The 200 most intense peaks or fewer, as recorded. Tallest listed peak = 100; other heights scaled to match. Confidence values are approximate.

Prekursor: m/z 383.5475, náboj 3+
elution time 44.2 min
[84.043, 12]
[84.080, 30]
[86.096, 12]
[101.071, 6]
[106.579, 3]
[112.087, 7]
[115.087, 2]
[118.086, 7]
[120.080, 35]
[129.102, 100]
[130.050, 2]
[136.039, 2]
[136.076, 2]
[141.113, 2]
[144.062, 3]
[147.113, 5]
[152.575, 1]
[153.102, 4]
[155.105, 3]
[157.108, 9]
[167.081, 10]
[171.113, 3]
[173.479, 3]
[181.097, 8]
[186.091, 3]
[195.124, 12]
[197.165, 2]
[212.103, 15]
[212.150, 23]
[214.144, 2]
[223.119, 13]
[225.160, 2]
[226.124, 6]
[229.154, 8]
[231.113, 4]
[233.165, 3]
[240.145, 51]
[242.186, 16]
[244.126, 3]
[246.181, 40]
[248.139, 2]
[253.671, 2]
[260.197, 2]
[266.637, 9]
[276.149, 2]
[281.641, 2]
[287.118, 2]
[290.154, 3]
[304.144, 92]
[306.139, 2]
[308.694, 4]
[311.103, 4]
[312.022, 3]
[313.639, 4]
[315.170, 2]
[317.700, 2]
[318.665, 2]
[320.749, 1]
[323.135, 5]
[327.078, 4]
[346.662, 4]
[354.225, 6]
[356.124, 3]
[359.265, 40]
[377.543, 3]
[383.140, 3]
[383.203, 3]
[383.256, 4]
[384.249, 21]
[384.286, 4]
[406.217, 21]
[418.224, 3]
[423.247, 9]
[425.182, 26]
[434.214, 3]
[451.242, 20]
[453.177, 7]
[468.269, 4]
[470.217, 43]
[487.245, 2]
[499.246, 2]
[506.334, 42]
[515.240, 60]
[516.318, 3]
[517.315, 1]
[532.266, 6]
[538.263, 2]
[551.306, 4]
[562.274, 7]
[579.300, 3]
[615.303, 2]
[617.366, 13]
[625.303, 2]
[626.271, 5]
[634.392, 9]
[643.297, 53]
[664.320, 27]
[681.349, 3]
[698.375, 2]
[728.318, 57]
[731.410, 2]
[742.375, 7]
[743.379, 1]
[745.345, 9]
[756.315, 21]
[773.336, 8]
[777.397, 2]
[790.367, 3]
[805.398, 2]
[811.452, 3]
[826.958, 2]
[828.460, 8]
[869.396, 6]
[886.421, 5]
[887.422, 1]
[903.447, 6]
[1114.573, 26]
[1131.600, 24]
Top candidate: RM[+15.9949]PNQFLKV
How sure: 0.99
Next best: n/a
Calculated mass: 1147.6172 Da
Precursor error: +3.0 ppm
Share of listed intensity explained: 46%
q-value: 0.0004
Taxon: Homo sapiens
Order not shown by the fragments: R1-M2, P3-N4
Fragment annotation:
| m/z | ion |
|---|---|
| 84.080 | imm K-NH3 |
| 86.096 | imm L/I |
| 101.071 | imm Q |
| 112.087 | imm R-NH3 |
| 118.086 | y1 |
| 120.080 | imm F |
| 144.062 | b2-NH3^2 |
| 152.575 | b2^2 |
| 229.154 | y2-NH3 |
| 240.145 | b2-CH4SO |
| 246.181 | y2 |
| 253.671 | y4^2 |
| 276.149 | a2 |
| 287.118 | b2-NH3 |
| 304.144 | b2 |
| 313.639 | b5-NH3^2 |
| 317.700 | y5^2 |
| 359.265 | y3 |
| 377.543 | precursor-H2O^3 |
| 423.247 | y7^2 |
| 451.242 | b4-CH4SO |
| 487.245 | a4 |
| 506.334 | y4 |
| 515.240 | b4 |
| 517.315 | internal QFLK |
| 579.300 | b5-CH4SO |
| 615.303 | a5 |
| 617.366 | y5-NH3 |
| 626.271 | b5-NH3 |
| 634.392 | y5 |
| 643.297 | b5 |
| 731.410 | y6-NH3 |
| 773.336 | b6-NH3 |
| 790.367 | b6 |
| 828.460 | y7-NH3 |
| 886.421 | b7-NH3 |
| 887.422 | b7-NH3 isotope |
| 903.447 | b7 |

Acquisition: Source organism: Homo sapiens. Sample details: run type: fraction series; strain: SK-N-MC expressing HLA-A*02:01; material: cells; health: Ewing sarcoma; treatment: untreated; extract: HLA class I peptides (bb7.2 immunoprecipitation); fraction: 2. Enzyme: none (no digestion step). Data were collected on Orbitrap Fusion.